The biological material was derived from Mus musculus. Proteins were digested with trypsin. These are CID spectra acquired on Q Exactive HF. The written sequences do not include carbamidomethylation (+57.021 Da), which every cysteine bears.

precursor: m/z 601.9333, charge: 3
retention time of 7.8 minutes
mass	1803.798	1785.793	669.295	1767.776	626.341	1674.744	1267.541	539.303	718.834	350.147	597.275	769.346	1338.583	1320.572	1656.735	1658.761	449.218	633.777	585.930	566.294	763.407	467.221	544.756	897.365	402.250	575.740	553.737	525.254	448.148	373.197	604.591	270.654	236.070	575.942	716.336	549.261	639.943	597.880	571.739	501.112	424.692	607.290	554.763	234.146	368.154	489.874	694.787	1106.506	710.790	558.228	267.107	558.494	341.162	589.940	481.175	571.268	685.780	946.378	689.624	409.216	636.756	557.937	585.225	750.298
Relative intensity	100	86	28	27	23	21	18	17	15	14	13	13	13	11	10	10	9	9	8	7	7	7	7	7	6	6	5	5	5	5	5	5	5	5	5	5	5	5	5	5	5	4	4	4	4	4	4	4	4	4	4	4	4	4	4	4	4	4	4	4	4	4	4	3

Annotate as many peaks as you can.
- y3+ +QVR, 402.250
- y4+ +H, 539.303
- y5+ +S, 626.341
- y6+ +H, 763.407
- y10++, 525.254
- y11+ +G, 1106.506
- y12++ +C, 633.777
- y13++ +A, 669.295
- y14++ +V, 718.834
- y15++ +T, 769.346
- y16+ +H, 1674.744
- b2+ +(+42.01)-SH, 267.107
- b3+ +T, 368.154
- b4+ +V, 467.221
- y6-H2O++, 373.197
- y11-H2O++, 544.756
- y13-NH3+, 1320.572
- y16-H2O+, 1656.735
- b3-H2O+, 350.147
- b4-H2O+, 449.218
- precursor+, 1803.798

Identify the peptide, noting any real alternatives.
(+42.01)-SHTVACGGGGDHSHQVR
P(correct): 0.99

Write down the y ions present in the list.
y3, y4, y5, y6, y10, y11, y12, y13, y14, y15 and y16.

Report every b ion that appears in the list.
b2, b3 and b4.

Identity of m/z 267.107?
At m/z 267.107 the ion is b2+, which denotes the first 2 residues (SH), charge 1+.

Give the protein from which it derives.
Protein kinase C iota type (Prkci, Q62074), residues 11 to 27.